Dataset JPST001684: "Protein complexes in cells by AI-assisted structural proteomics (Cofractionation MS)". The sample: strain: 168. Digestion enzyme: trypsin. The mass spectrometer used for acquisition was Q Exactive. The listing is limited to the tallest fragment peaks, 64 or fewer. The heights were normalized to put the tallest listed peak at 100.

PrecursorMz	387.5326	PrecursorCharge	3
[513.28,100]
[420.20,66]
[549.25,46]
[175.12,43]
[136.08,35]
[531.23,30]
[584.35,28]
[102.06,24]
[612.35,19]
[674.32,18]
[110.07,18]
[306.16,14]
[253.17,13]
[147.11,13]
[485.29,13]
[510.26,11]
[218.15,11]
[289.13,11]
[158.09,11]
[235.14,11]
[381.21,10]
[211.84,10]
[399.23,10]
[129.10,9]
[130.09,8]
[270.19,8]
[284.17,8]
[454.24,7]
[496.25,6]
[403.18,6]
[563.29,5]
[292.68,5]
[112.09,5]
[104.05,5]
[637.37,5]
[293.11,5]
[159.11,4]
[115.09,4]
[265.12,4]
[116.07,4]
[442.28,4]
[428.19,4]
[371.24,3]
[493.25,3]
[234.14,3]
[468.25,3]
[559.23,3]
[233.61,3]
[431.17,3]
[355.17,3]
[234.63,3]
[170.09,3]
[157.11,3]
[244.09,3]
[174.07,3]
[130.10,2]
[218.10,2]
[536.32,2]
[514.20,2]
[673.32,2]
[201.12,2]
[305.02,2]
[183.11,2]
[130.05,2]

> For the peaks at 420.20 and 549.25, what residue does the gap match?
The gap equals 129.05 and corresponds to glutamate (E), which has a residue mass of 129.04.

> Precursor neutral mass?
Using (m/z − 1.00728) × 3, the mass is 1159.576 Da.

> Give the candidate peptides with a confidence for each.
IRENVENMR
Confidence: near certain, 99%

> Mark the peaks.
- immonium E, 102.06
- immonium M, 104.05
- immonium R-17, 112.09
- y1-18, 157.11
- y1-17, 158.09
- y1, 175.12
- internal EN, 244.09
- b2-17, 253.17
- b2, 270.19
- y2-17, 289.13
- y2, 306.16
- a3, 371.24
- b3, 399.23
- y3-17, 403.18
- y3, 420.20
- a4, 485.29
- b4-17, 496.25
- b4, 513.28
- y4-18, 531.23
- y4, 549.25
- a5, 584.35
- b5, 612.35

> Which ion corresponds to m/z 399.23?
The peak at m/z 399.23 is assigned to b3, which represents the first 3 residues (IRE), charge 1+.

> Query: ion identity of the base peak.
m/z 513.28 is b4: the first 4 residues (IREN), charge 1+.